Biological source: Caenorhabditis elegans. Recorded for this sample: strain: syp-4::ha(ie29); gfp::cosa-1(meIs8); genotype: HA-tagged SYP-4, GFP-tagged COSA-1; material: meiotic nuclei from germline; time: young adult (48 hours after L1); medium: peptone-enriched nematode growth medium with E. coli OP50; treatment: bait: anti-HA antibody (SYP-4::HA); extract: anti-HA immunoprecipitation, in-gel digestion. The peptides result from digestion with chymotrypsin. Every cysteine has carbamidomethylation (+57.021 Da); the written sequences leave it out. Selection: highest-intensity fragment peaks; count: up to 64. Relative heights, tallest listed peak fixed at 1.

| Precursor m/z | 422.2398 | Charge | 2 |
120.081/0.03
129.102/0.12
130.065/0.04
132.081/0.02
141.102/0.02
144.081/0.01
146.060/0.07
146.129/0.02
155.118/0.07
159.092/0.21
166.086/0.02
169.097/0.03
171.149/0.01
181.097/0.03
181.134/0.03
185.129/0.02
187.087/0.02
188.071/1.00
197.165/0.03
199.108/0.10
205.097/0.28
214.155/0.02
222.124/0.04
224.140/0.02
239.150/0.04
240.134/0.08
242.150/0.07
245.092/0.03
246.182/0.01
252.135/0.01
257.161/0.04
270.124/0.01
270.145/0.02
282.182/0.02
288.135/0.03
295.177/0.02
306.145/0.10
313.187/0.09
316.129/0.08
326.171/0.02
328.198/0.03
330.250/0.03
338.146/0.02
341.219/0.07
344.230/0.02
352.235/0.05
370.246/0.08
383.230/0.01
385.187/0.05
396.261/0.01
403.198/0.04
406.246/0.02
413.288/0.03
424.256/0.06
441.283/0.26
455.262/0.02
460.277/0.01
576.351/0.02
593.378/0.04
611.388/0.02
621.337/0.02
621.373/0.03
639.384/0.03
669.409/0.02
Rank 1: KQLAPTW
Estimated confidence: 0.99
Formula: C40H62N10O10; Precursor mass error: +0.0 ppm; Bonds covered: 5 of 6; Protein's organism: Caenorhabditis elegans; Precursor neutral mass: 842.465 Da; Specificity: one end was not made by the enzyme
Ions assigned:
mz,ion
205.10,y1 +W
306.15,y2 +T
403.20,y3 +P
257.16,b2 +KQ
370.25,b3 +L
441.28,b4 +A
639.38,b6 +PT
187.09,y1-H2O
288.14,y2-H2O
385.19,y3-H2O
239.15,b2-H2O
240.13,b2-NH3
352.24,b3-H2O
424.26,b4-NH3
621.37,b6-H2O
413.29,a4
611.39,a6
252.14,APT-H2O internal
270.15,APT internal
282.18,LAP internal
313.19,QLA internal
383.23,LAPT internal
159.09,W immonium